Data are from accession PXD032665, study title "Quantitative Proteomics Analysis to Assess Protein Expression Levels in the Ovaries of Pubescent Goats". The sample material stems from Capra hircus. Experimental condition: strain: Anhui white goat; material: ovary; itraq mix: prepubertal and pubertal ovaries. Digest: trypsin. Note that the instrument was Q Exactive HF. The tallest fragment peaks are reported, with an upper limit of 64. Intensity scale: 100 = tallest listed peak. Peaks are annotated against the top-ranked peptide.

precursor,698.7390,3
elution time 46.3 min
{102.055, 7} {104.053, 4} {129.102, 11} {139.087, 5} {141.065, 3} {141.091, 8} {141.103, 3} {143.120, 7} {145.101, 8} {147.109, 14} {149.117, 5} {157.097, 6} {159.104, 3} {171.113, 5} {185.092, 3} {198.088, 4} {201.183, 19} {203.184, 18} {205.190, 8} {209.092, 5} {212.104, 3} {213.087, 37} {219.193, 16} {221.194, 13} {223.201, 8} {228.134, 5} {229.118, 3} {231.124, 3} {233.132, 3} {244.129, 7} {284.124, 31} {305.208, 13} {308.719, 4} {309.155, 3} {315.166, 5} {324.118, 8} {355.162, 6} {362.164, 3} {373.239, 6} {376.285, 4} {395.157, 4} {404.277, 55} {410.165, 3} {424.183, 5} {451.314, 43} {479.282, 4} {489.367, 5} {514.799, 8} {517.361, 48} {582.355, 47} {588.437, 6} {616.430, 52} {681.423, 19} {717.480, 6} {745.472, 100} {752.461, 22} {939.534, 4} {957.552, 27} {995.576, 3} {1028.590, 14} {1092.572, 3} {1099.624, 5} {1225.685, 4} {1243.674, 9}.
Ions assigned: 451.314 [y1], 582.355 [y2], 681.423 [y3], 752.461 [y4], 995.576 [y7], 404.277 [b1], 517.361 [b2], 616.430 [b3], 745.472 [b4], 957.552 [b6], 1028.590 [b7], 1099.624 [b8], 1243.674 [b10], 939.534 [b6-H2O], 376.285 [a1], 489.367 [a2], 588.437 [a3], 717.480 [a4], 129.102 [int. GV-CO], 157.097 [int. GV], 171.113 [int. VA], 185.092 [int. PD-CO], 213.087 [int. PD], 228.134 [int. GVA], 229.118 [int. VE], 244.129 [int. SGV], 284.124 [int. PDA], 315.166 [int. ASGV], 102.055 [immonium E], 104.053 [immonium M]
Best candidate: (itraq8)-VLVEPDAASGVAVMK(itraq8)
Probability correct: 99%
Modified residues: an iTRAQ 8-plex tag on the N-terminus and an iTRAQ 8-plex tag on K15
Chemical formula: C79[13C]14H160N22[15N]2O27S
Calculated mass: 2093.2016 Da
Precursor error: -3.1 ppm
Explained intensity: 72%
Cleavages seen: 12 of 14
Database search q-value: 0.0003
Protein: Enoyl-CoA delta isomerase 1, mitochondrial (ECI1, A0A452E1I6)
Residues: 51-65